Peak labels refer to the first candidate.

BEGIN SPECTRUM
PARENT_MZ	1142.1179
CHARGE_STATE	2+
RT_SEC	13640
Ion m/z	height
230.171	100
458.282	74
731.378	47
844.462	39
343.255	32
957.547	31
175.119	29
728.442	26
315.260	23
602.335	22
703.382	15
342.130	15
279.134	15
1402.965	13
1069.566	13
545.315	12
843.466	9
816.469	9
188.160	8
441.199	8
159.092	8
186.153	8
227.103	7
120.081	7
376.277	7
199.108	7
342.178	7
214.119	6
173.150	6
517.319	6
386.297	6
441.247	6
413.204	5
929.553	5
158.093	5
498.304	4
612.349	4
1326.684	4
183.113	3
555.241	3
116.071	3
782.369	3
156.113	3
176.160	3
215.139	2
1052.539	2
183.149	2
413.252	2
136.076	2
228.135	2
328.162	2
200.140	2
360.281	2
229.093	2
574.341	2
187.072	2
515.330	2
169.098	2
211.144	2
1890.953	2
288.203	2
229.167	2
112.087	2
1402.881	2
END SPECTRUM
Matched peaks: y1 +R 175.119; y2 +I 288.203; y4 +NL 515.330; y6 +VN 728.442; y7 +D 843.466; y9 +PE 1069.566; y11 +WA 1326.684; b1 +(tmt)-L 343.255; b2 +D 458.282; b3 +S 545.315; b4 +G 602.335; b5 +E 731.378; b6 +L 844.462; b7 +I 957.547; y1-NH3 158.093; y4-NH3 498.304; y5-NH3 612.349; y9-NH3 1052.539; a1 315.260; a3 517.319; a4 574.341; a5 703.382; a6 816.469; a7 929.553; int AP 169.098; int GE 187.072; int PE-CO 199.108; int NL-CO 200.140; int VN 214.119; int PE 227.103; int NL 228.135; int NN 229.093; int VNN 328.162; int PED 342.130; int NNL 342.178; int LIW 413.252; int PEDV 441.199; int VNNL 441.247; int PEDVN 555.241; imm(R-NH3) 112.087; imm(W) 159.092; tag ion 230.171
Sequence: (tmt)-LDSGELIWAPEDVNNLIR, 0.99
PTMs: a TMT 6/10/11-plex tag on the N-terminus | Molecular formula: C99[13C]4H164N25[15N]O32 | Calculated monoisotopic mass: 2282.2110 Da | Precursor mass error: +4.5 ppm | Matched intensity: 85% | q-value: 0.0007 | Protein's organism: Emiliania huxleyi | Residues whose order the peaks leave open: W8-A9, P10-E11, V13-N14, N15-L16

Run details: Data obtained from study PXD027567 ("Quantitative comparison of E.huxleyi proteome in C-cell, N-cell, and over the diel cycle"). The sample derives from Emiliania huxleyi. Digestion protease: trypsin. Recorded with HCD fragmentation (instrument: Q Exactive HF).